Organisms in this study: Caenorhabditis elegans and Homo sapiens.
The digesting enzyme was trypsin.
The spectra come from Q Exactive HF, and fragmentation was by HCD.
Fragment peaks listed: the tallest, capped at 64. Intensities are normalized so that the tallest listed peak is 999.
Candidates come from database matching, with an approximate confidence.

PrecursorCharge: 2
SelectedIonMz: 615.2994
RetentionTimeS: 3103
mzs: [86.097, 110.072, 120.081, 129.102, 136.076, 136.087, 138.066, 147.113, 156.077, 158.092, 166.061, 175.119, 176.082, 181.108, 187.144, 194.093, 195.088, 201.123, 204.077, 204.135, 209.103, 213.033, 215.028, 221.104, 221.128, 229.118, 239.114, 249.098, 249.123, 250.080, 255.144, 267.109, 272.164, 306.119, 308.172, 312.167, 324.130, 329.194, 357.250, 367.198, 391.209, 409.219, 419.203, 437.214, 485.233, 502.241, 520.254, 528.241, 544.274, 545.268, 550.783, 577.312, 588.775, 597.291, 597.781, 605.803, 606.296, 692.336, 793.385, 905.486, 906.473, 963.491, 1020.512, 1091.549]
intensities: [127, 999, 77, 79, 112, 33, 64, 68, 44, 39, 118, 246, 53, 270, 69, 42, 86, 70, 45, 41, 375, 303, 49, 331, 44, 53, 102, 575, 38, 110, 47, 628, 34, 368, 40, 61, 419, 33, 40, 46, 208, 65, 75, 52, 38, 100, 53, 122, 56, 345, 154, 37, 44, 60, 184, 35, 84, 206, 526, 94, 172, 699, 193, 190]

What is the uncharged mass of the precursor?
1228.584 Da; that is (m/z − 1.00728) times 2.

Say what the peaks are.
[(175.119, "y1"), (545.268, "y5"), (692.336, "y6"), (793.385, "y7"), (906.473, "y8"), (963.491, "y9"), (550.783, "y10(2+)"), (267.109, "b2"), (324.130, "b3"), (437.214, "b4"), (528.241, "b10(2+)"), (158.092, "y1-17"), (249.098, "b2-18"), (306.119, "b3-18"), (419.203, "b4-18"), (520.254, "b5-18"), (239.114, "a2"), (409.219, "a4"), (606.296, "prec-18(2+)"), (195.088, "internal-HG"), (221.128, "internal-TF-28"), (249.123, "internal-TF"), (308.172, "internal-HGI"), (86.097, "Imm-L/I"), (110.072, "Imm-H"), (120.081, "Imm-F")]

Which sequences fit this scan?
{"EHGITFPSGER": "secure"}

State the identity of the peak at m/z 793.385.
Ion: y7. m/z: 793.385. Corresponds to the last 7 residues (TFPSGER), charge 1+.

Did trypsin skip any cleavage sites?
None were missed.

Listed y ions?
y1, y5, y6, y7, y8, y9 and y10.